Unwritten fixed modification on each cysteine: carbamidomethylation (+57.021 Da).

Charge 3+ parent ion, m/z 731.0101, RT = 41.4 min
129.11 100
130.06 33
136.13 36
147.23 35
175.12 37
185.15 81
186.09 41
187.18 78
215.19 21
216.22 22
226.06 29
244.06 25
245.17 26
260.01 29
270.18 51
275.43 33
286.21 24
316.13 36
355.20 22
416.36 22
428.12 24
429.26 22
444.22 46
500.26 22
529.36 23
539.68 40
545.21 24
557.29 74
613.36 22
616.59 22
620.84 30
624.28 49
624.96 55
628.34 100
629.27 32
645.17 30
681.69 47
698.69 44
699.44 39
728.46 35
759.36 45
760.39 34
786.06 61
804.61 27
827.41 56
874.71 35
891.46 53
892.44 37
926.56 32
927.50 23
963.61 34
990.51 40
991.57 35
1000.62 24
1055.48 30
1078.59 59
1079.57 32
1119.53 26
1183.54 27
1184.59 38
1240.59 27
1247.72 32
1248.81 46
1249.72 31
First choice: KDEAIAMQGQEVYDRYM[Oxidation]K [confident]
Modifications: oxidation on M17; Chemical formula: C93H147N25O32S2; Precursor mass error: -0.0 ppm; Observed mass: 2190.008 Da
Fragment ions: y1 (147.23) | y4 (613.36) | y5 (728.46) | y6 (891.46) | y7 (990.51) | y8 (1119.53) | y9 (1247.72) | y9 2+ (624.28) | y14 2+ (874.71) | b2 (244.06) | b3 2+ (187.18) | b4 (444.22) | b5 (557.29) | b6 (628.34) | b7 (759.36) | y1-H2O (129.11) | b2-H2O (226.06) | b3-H2O (355.20) | b11-H2O (1183.54) | a2 (216.22) | a5 (529.36) | immonium Y (136.13) | b6 isotope (629.27) | y6 isotope (892.44)

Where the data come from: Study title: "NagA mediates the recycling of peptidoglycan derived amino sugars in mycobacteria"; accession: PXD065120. Species: Mycolicibacterium smegmatis. Cells grown in 7H9 to OD600 0.8, lysed by lysozyme, bead-beating and sonication; proteins run briefly on SDS-PAGE, in-gel trypsin digestion; nanoLC on Orbitrap Fusion, HCD, label-free. Sample conditions: material: whole cells; medium: Middlebrook 7H9; time: mid-exponential phase (OD600 0.8); genotype: wild type. The peptides come from proteins digested with trypsin. Instrument of acquisition: Orbitrap Fusion. The fragment scans are low resolution (about ±0.5 m/z).